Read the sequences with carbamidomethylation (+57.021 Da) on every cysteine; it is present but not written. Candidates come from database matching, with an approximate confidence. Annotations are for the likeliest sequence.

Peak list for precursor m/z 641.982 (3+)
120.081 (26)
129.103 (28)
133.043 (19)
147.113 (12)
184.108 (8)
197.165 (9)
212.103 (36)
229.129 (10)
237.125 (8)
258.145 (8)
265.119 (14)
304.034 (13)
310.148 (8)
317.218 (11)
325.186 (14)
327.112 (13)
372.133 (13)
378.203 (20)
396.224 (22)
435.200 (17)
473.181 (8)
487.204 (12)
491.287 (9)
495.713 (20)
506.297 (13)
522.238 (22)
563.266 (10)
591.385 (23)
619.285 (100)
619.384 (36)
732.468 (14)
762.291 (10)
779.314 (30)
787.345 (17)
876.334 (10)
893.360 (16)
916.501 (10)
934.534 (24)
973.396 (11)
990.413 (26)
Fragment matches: y1+ (147.113); y3+ (435.200); y4+ (522.238); y5+ (619.285); y5++ (310.148); y6+ (779.314); y7+ (893.360); y8+ (990.413); y8++ (495.713); b4+ (506.297); b5+ (619.384); b6+ (732.468); b8+ (934.534); y1-H2O+ (129.103); y2-NH3+ (258.145); y6-NH3+ (762.291); y7-NH3+ (876.334); y8-NH3+ (973.396); y8-NH3++ (487.204); b8-H2O+ (916.501); a5+ (591.385); internal-PN-CO (184.108); internal-PN (212.103); internal-TY-CO (237.125); internal-TY (265.119); internal-PNC (372.133); internal-ITY (378.203); internal-PSCQ (473.181); internal-ITYI (491.287); imm(C(cam)) (133.043)
Best hit: KITYIISDPNCPSCQK - 0.99
Formula: C82H134N22O27S2; Backbone bonds with an ion: 10 of 15; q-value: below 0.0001; From protein: Disulphide isomerase (HCBAA847_2339, A0AAI8QI83); Location: 136-151; Precursor neutral mass: 1922.924 Da; Residues the ladder does not order: K1-Y4, S7-D8, C14-Q15

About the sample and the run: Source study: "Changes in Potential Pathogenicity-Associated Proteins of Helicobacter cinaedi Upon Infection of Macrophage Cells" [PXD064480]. The biological source of the sample is Helicobacter cinaedi CCUG 18818 = ATCC BAA-847. The sample: strain: ATCC BAA-847. Proteolysis: trypsin. Measured on Q Exactive HF.